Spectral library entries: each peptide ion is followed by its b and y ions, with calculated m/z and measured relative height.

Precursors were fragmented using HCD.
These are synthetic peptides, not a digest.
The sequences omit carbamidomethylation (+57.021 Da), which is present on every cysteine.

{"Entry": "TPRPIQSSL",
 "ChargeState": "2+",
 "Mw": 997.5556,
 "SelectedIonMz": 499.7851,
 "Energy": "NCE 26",
 "mass_to_charge": [132.102, 199.108, 219.134, 283.176, 306.166, 347.206, 355.209, 390.722, 400.735, 434.225, 449.261, 452.262, 565.346, 644.361, 693.404, 780.436, 800.462, 867.468, 897.515],
 "y": [350, 30, 659, 10, 250, 559, 140, 310, 10, 130, 60, 20, 400, 70, 999, 669, 40, 440, 40],
 "label": ["y1", "b2", "y2", "b5^2", "y3", "b6^2", "b3", "b7^2", "y7^2", "y4", "y8^2", "b4", "b5", "y6", "b6", "b7", "y7", "b8", "y8"]}

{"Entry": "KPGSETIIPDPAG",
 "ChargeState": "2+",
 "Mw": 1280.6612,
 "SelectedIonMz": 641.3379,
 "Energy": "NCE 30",
 "mass_to_charge": [147.076, 226.155, 244.129, 359.156, 413.737, 456.209, 499.251, 519.777, 568.303, 569.293, 600.299, 713.383, 826.467, 923.520, 1038.547],
 "y": [10, 20, 999, 70, 10, 370, 20, 20, 50, 50, 30, 220, 759, 20, 539],
 "label": ["y2", "b2", "y3", "y4", "b8^2", "y5", "b5", "b10^2", "b11^2", "y6", "b6", "b7", "b8", "b9", "b10"]}

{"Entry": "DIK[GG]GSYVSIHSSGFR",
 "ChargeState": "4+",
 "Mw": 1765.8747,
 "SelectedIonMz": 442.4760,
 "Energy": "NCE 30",
 "mass_to_charge": [175.119, 229.118, 236.132, 322.187, 345.670, 379.209, 402.212, 445.728, 466.241, 471.256, 482.572, 495.262, 513.595, 553.273, 576.793, 615.310, 620.309, 648.820, 690.332, 778.373, 803.416, 890.448, 989.516],
 "y": [110, 200, 70, 20, 979, 70, 170, 999, 230, 80, 30, 869, 240, 959, 280, 30, 120, 250, 659, 60, 120, 330, 50],
 "label": ["y1", "b2", "b3^2", "y2", "y6^2", "y3", "y7^2", "y8^2", "y4", "b3", "b13^3", "y9^2", "y13^3", "y5", "y10^2", "b5", "y11^2", "y12^2", "y6", "b6", "y7", "y8", "y9"]}

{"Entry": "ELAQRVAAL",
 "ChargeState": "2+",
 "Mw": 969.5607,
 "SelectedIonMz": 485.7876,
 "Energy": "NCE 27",
 "mass_to_charge": [132.102, 203.139, 243.134, 384.722, 529.346, 657.404, 697.399, 728.441, 768.436, 839.473, 841.525],
 "y": [662, 597, 206, 65, 206, 337, 87, 999, 304, 239, 87],
 "label": ["y1", "y2", "b2", "b7^2", "y5", "y6", "b6", "y7", "b7", "b8", "y8"]}

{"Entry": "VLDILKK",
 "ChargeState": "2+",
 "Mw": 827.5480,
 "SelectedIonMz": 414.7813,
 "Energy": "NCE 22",
 "mass_to_charge": [147.113, 213.160, 275.208, 308.705, 328.187, 365.247, 388.292, 441.271, 501.376, 554.355, 616.403, 729.487],
 "y": [50, 300, 40, 10, 70, 120, 60, 30, 100, 30, 999, 350],
 "label": ["y1", "b2", "y2", "y5^2", "b3", "y6^2", "y3", "b4", "y4", "b5", "y5", "y6"]}

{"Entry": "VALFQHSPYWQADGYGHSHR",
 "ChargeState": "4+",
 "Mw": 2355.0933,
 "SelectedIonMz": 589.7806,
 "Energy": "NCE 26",
 "mass_to_charge": [171.113, 175.119, 284.197, 297.149, 399.210, 407.191, 438.531, 464.705, 500.223, 525.236, 536.269, 564.253, 593.290, 599.933, 615.309, 642.619, 657.292, 691.642, 729.337, 753.016, 783.415, 787.350, 813.375, 830.866, 899.396, 928.402, 963.425, 999.439, 1043.531],
 "y": [340, 80, 40, 20, 80, 260, 60, 100, 390, 70, 30, 190, 110, 130, 30, 60, 270, 500, 999, 669, 80, 310, 100, 260, 170, 110, 30, 130, 100],
 "label": ["b2", "y1", "b3", "y5^2", "y3", "y7^2", "y11^3", "y8^2", "y9^2", "y13^3", "y4", "y10^2", "y5", "y15^3", "b10^2", "y16^3", "y11^2", "y17^3", "y18^3", "y19^3", "b7", "y13^2", "y7", "y14^2", "y15^2", "y8", "y16^2", "y9", "b9"]}

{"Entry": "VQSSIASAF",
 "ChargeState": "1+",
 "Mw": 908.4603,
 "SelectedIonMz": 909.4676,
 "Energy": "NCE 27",
 "mass_to_charge": [166.086, 228.134, 237.123, 315.166, 324.155, 395.193, 402.198, 508.277, 515.282, 586.320, 673.352, 682.341, 744.389, 810.399],
 "y": [62, 999, 113, 484, 144, 155, 474, 196, 556, 494, 258, 165, 350, 21],
 "label": ["y1", "b2", "y2", "b3", "y3", "y4", "b4", "y5", "b5", "b6", "b7", "y7", "b8", "y8"]}

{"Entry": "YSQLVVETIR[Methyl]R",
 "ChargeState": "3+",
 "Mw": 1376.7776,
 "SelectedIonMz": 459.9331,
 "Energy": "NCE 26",
 "mass_to_charge": [175.119, 251.103, 280.187, 344.709, 379.161, 394.243, 443.777, 500.319, 564.348, 607.864, 787.478],
 "y": [30, 80, 20, 20, 20, 100, 230, 410, 689, 999, 10],
 "label": ["y1", "b2", "y4^2", "y5^2", "b3", "y6^2", "y7^2", "y8^2", "y9^2", "y10^2", "y6"]}

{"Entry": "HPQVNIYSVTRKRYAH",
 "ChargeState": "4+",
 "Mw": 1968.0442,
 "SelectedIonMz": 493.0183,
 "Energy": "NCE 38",
 "mass_to_charge": [156.077, 182.092, 227.114, 235.119, 288.648, 363.178, 373.212, 390.177, 427.567, 462.246, 466.265, 515.799, 527.299, 536.299, 546.278, 559.315, 576.289, 611.336, 640.847, 674.373, 689.373, 697.389, 754.410, 803.944, 867.974],
 "y": [450, 30, 50, 559, 30, 430, 20, 40, 40, 280, 50, 90, 20, 10, 30, 999, 450, 20, 849, 60, 120, 140, 110, 50, 40],
 "label": ["y1", "b3^2", "y2", "b2", "b5^2", "b3", "y9^3", "y3", "y10^3", "b4", "y7^2", "y8^2", "b13^3", "y13^3", "y4", "y9^2", "b5", "y15^3", "y10^2", "y5", "b6", "y11^2", "y12^2", "y13^2", "y14^2"]}